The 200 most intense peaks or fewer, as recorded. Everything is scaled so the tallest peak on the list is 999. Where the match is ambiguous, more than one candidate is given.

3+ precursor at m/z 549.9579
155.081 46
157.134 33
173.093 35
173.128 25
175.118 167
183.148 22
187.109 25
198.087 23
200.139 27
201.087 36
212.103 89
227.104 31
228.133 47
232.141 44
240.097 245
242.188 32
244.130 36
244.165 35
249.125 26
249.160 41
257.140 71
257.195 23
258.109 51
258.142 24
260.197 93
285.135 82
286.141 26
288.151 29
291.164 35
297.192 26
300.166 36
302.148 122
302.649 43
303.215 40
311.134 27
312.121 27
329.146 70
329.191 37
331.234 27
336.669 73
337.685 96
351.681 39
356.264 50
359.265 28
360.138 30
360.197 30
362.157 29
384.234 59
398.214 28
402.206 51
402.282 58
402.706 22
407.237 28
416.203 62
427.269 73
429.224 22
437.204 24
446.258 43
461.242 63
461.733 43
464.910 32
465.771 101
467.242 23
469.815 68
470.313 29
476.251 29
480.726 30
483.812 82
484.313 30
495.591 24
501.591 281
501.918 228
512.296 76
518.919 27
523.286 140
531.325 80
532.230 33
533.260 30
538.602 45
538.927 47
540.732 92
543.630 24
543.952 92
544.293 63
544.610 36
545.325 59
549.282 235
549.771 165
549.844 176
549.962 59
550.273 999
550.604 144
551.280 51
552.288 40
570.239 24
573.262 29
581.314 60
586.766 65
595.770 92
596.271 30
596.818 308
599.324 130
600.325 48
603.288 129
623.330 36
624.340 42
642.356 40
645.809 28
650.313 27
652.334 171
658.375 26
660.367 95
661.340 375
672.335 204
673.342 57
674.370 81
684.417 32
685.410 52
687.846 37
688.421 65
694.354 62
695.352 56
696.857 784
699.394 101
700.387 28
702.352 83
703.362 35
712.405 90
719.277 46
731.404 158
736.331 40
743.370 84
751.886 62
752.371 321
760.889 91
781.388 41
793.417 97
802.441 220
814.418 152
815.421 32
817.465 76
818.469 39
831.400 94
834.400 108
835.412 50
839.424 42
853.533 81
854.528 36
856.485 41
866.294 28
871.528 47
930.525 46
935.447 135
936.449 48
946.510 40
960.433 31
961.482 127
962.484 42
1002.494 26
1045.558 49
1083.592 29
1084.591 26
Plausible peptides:
- PGRYEVEETEVVIK (confident, 99%)
Modified residues: none
Chemical formula: C73H118N18O25
Calculated mass: 1646.8516 Da
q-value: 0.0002
Peaks accounted for: 523.29 y9 2+ | 603.29 b5 | 302.15 b5 2+ | 831.40 b7 | 260.20 y2 | 595.77 b10 2+ | 543.95 precursor-H2O 3+ | 702.35 b6 | 817.47 y7 | 586.77 b10-H2O 2+ | 688.42 y6 | 416.20 b7 2+ | 155.08 b2 | 302.65 b5 2+ isotope | 946.51 y8 | 351.68 b6 2+ | 818.47 y7 isotope | 703.36 b6 isotope | 242.19 y2-H2O | 960.43 b8 | 480.73 b8 2+ | 596.27 b10 2+ isotope | 359.27 y3

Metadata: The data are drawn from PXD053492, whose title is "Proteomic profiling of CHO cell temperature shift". Sample species: Cricetulus griseus. Sample conditions: strain: CHO-K1 (monoclonal antibody producing); material: cells; medium: SFM-II; treatment: 37 °C (no shift). For digestion, trypsin was used. Instrument: Orbitrap Eclipse (fragmentation by HCD).